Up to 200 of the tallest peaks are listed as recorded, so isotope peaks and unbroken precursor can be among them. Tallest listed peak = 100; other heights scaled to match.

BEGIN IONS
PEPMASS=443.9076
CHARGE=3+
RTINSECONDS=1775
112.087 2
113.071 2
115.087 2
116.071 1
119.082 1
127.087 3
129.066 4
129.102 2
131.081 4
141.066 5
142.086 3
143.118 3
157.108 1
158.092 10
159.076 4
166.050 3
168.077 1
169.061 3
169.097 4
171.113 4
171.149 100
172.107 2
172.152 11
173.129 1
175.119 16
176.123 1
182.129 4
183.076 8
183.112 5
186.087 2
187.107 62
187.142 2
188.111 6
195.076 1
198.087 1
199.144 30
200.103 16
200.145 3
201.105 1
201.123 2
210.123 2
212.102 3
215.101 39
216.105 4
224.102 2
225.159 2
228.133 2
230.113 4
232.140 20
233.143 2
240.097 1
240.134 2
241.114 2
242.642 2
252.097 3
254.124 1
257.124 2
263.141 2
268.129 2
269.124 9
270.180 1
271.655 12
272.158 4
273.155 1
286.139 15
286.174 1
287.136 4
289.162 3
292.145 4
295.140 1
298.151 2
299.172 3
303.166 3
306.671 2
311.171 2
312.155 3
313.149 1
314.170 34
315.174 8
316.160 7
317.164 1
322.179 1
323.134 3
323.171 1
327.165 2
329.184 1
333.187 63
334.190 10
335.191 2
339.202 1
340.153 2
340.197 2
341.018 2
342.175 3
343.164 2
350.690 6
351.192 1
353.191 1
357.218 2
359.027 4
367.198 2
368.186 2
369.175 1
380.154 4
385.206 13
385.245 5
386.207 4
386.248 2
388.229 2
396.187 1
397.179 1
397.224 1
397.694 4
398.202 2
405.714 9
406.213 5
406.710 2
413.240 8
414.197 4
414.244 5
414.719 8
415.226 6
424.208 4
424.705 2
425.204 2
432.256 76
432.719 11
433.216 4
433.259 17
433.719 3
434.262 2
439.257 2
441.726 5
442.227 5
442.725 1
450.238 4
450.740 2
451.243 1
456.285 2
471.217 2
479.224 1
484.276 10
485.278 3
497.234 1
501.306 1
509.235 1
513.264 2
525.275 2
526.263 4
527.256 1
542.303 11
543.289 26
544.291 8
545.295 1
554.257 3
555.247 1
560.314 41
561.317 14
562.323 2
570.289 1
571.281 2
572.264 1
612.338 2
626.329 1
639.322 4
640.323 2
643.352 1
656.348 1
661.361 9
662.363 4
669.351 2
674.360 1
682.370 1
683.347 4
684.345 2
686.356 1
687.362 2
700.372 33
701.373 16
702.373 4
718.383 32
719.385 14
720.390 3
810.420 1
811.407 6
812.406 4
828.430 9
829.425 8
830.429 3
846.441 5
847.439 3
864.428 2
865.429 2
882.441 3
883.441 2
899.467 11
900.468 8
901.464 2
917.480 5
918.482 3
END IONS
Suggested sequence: VVDVAQGTQVTGR
Conf.: 99%
Modifications: none | Calculated monoisotopic mass: 1328.7048 Da | Precursor mass error: -2.9 ppm | Matched intensity: 78% | Bonds covered: 11 of 12 | From protein: Proliferation-associated protein 2G4 (PA2G4, Q9UQ80) | Location: 126-138 | Taxon: Homo sapiens | Observed mass: 1328.701 Da | Residues the ladder does not order: none
Assigned peaks:
112.087 → imm(R-NH3)
131.081 → GT-CO internal
141.066 → GT-H2O internal
143.118 → VA-CO internal
157.108 → y1-H2O
158.092 → y1-NH3
159.076 → GT internal
171.113 → VA internal
171.149 → a2
172.107 → AQ-CO internal
172.152 → a2+i
173.129 → VT-CO internal
175.119 → y1
176.123 → y1+i
183.112 → VT-H2O internal
186.087 → QG internal
187.107 → VD-CO internal
188.111 → VD-CO internal+i
199.144 → b2
200.103 → AQ internal
200.145 → b2+i
201.105 → AQ internal+i
201.123 → VT internal
212.102 → TQ-H2O internal
215.101 → VD internal
216.105 → VD internal+i
228.133 → QV internal
230.113 → TQ internal
232.140 → y2
233.143 → y2+i
257.124 → AQG internal
269.124 → QGT-H2O internal
271.655 → y5-H2O²⁺
272.158 → y5-H2O²⁺+i
286.139 → DVA internal
286.174 → a3
287.136 → QGT internal
299.172 → VAQ internal
311.171 → TQV-H2O internal
314.170 → b3
315.174 → b3+i
316.160 → y3-NH3
317.164 → y3-NH3+i
322.179 → y6-H2O²⁺
329.184 → TQV internal
333.187 → y3
334.190 → y3+i
335.191 → y3+2i
350.690 → y7-H2O²⁺
351.192 → y7-H2O²⁺+i
385.206 → VDVA internal
385.245 → a4
386.207 → VDVA internal+i
386.248 → a4+i
413.240 → b4
414.197 → DVAQ internal
414.244 → y4-H2O
414.719 → y8-H2O²⁺
432.256 → y4
433.259 → y4+i
434.262 → y4+2i
450.238 → y9-H2O²⁺
450.740 → y9-H2O²⁺+i
451.243 → y9-H2O²⁺+2i
484.276 → b5
485.278 → b5+i
542.303 → y5-H2O
543.289 → y5-NH3
544.291 → y5-NH3+i
545.295 → y5-NH3+2i
560.314 → y5
561.317 → y5+i
562.323 → y5+2i
612.338 → b6
643.352 → y6-H2O
661.361 → y6
662.363 → y6+i
669.351 → b7
700.372 → y7-H2O
701.373 → y7-H2O+i
702.373 → y7-H2O+2i
718.383 → y7
719.385 → y7+i
720.390 → y7+2i
828.430 → y8-H2O
846.441 → y8
847.439 → y8+i
899.467 → y9-H2O
900.468 → y9-H2O+i
901.464 → y9-H2O+2i
917.480 → y9
918.482 → y9+i

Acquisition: Biological source: Homo sapiens. Fragmentation method: HCD.